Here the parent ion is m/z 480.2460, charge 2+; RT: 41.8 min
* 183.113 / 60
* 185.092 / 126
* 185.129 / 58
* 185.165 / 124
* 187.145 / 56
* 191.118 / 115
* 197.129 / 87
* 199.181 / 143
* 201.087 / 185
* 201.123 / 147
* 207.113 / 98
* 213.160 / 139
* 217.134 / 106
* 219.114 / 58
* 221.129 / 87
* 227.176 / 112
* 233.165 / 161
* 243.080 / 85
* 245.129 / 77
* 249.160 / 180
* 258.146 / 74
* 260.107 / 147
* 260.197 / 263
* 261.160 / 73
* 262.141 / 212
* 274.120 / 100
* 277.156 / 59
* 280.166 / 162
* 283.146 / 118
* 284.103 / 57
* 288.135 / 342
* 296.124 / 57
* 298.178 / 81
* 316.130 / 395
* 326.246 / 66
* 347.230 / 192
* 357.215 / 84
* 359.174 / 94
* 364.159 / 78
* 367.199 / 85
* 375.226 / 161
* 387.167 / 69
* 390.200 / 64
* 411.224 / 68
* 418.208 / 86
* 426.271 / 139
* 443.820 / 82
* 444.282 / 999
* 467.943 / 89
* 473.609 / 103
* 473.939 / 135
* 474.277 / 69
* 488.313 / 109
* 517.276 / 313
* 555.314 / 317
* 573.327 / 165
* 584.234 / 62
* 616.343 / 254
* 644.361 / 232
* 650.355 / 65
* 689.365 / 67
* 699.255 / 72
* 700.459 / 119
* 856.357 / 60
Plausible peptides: {"(-17.03)-QGFAEPSLK": "99%"}
Modified residues: cyclisation to pyroglutamate on the N-terminus
Matched intensity: 39%
Bond coverage: 5 of 8
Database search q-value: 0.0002
Order not fixed by the main ion series: Q1-F3, L8-K9
Labelled peaks: y_2 (260.20), y_3 (347.23), y_4 (444.28), y_5 (573.33), y_6 (644.36), b_3 (316.13), b_4 (387.17), y_4-18 (426.27), y_5-18 (555.31), a_3 (288.14), a_4 (359.17), internal PSL-18 (280.17), internal PSL (298.18)

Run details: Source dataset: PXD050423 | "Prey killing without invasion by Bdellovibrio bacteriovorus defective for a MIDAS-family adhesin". Sample details: organism: Escherichia coli prey with Bdellovibrio bacteriovorus predator; strain: B. bacteriovorus HD100 Δbd0875 on E. coli S17-1; material: empty bdelloplasts enriched by Percoll gradient; genotype: predator deletion of bd0875 (MIDAS adhesin). The protease here was trypsin. Measured on Q Exactive (HCD).